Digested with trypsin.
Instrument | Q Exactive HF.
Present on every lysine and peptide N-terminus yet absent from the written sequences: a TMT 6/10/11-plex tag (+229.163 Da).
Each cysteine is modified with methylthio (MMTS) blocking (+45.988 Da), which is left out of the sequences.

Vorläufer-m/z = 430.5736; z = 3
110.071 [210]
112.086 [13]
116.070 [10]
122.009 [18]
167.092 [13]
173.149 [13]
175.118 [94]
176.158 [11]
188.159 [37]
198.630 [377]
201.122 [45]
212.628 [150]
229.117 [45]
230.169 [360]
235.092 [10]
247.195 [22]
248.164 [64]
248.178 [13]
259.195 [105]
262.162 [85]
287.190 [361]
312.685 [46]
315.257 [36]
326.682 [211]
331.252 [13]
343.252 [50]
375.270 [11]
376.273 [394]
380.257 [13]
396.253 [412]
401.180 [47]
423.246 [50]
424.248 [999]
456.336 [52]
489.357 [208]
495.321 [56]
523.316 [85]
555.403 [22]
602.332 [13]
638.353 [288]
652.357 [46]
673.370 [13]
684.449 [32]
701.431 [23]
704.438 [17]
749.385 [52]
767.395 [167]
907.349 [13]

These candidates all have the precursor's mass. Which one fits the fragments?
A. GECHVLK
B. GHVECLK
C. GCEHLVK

Best fit: B
b and y ions matched to peaks: 4 for A, 12 for B and 2 for C.

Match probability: 0.99
Peak annotations: {"110.071": "H immonium", "201.122": "int(VE-CO)", "212.628": "b2++", "229.117": "int(VE)", "230.169": "whole tag", "259.195": "a1", "262.162": "b3++", "287.190": "b1", "326.682": "b4++", "376.273": "y1", "396.253": "a2", "401.180": "b5++", "424.248": "b2", "489.357": "y2", "495.321": "a3", "523.316": "b3", "638.353": "y3", "652.357": "b4", "749.385": "y4-H2O", "767.395": "y4"}